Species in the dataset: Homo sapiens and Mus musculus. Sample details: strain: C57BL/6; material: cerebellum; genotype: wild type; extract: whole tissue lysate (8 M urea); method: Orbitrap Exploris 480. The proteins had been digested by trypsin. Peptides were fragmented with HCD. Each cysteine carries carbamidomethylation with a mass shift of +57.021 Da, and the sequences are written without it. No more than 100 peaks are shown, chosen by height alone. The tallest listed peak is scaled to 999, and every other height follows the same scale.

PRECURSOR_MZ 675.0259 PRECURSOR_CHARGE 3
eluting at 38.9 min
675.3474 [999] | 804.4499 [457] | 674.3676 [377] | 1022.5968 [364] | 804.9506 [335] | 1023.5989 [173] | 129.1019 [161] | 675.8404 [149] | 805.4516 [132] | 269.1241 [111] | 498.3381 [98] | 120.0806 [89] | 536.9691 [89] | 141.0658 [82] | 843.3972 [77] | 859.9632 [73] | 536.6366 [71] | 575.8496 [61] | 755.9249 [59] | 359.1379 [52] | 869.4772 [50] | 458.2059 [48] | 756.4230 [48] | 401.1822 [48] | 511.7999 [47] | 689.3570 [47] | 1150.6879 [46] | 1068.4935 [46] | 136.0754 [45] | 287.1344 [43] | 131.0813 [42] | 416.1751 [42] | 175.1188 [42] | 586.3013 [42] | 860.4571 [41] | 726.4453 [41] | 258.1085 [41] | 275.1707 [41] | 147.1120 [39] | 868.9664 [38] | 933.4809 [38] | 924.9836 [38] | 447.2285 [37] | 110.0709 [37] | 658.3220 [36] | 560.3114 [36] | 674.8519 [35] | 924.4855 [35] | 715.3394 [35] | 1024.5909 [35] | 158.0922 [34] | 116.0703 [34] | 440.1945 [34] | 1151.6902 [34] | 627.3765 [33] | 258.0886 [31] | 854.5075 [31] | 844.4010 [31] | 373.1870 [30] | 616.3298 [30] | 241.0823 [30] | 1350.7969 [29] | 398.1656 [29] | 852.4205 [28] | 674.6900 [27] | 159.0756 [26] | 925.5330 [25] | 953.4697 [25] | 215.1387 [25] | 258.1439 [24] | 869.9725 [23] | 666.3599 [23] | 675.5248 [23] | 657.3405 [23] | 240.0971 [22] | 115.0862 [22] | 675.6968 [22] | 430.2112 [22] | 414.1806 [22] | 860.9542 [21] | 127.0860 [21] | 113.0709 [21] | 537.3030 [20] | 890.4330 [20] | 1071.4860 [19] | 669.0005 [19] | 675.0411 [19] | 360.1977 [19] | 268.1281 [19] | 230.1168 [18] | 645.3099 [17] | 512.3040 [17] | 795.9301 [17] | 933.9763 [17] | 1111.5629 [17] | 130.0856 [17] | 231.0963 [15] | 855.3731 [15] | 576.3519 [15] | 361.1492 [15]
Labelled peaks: 175.1188: y1 +R, 498.3381: y4 +PLL, 627.3765: y5 +E, 726.4453: y6 +V, 854.5075: y7 +Q, 925.5330: y8 +A, 1022.5968: y9 +P, 511.7999: y9 2+, 1150.6879: y10 +K, 575.8496: y10 2+, 1350.7969: y12 +TV, 755.9249: y13 2+ +C, 804.4499: y14 2+ +P, 868.9664: y15 2+ +E, 159.0756: b2 +GT, 287.1344: b3 +Q, 416.1751: b4 +E, 158.0922: y1-NH3, 795.9301: y14-NH3 2+, 859.9632: y15-H2O 2+, 924.4855: y16-NH3 2+, 141.0658: b2-H2O, 269.1241: b3-H2O, 398.1656: b4-H2O, 855.3731: b8-H2O, 131.0813: a2, 240.0971: QE-H2O internal, 258.0886: PC internal, 258.1085: QE internal, 359.1379: PCT internal, 361.1492: CTV internal, 458.2059: PCTV internal, 586.3013: PCTVK internal, 512.3040: y9 2+ M+1, 576.3519: y10 2+ M+1, 756.4230: y13 2+ M+1, 804.9506: y14 2+ M+1, 805.4516: y14 2+ M+2, 860.4571: y15-H2O 2+ M+1, 860.9542: y15-H2O 2+ M+2, 924.9836: y16-NH3 2+ M+1, 1023.5989: y9 M+1, 1151.6902: y10 M+1
Proposed peptide: GTQEPCTVKPAQVEPLLR (0.99)
Mods: only the fixed ones | Molecular formula: C87H147N25O28S | Intensity explained: 47% | Protein: Nicotinate phosphoribosyltransferase (Naprt, Q8CC86) | Protein's organism: Mus musculus | Precursor neutral mass: 2022.056 Da | Order not fixed by the main ion series: G1-T2, T7-V8, P15-L17